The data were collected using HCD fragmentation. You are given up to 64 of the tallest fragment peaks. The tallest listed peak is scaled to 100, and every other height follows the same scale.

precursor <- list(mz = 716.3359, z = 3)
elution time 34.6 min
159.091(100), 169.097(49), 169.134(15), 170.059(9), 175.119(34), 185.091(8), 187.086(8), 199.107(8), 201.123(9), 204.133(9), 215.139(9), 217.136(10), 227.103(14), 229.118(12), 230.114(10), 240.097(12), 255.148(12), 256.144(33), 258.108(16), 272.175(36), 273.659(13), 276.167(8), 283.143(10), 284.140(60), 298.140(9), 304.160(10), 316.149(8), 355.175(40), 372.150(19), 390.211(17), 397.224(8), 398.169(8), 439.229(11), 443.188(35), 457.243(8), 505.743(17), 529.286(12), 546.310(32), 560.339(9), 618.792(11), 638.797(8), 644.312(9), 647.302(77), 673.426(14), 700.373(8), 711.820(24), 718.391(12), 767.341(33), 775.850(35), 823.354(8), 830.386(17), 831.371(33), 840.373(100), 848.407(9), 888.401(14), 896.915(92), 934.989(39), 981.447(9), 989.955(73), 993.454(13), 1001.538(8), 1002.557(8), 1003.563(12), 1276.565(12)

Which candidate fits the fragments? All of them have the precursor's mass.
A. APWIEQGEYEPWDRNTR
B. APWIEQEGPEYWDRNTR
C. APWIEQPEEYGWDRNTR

The answer is B.

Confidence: secure
Fragment ions: 175.119: y1, 276.167: y2, 390.211: y3, 546.310: y4, 273.659: y4++, 505.743: y7++, 618.792: y9++, 647.302: y10++, 711.820: y11++, 775.850: y12++, 840.373: y13++, 896.915: y14++, 989.955: y15++, 169.097: b2, 355.175: b3, 529.286: y4-NH3, 644.312: y5-NH3, 830.386: y6-NH3, 993.454: y7-NH3, 1276.565: y10-NH3, 767.341: y12-NH3++, 831.371: y13-H2O++, 888.401: y14-NH3++, 981.447: y15-NH3++, 199.107: int PE-CO, 227.103: int PE, 230.114: int EQ-CO, 240.097: int EQ-H2O, 256.144: int PW-CO, 258.108: int EQ, 284.140: int PW, 397.224: int PWI, 159.091: imm W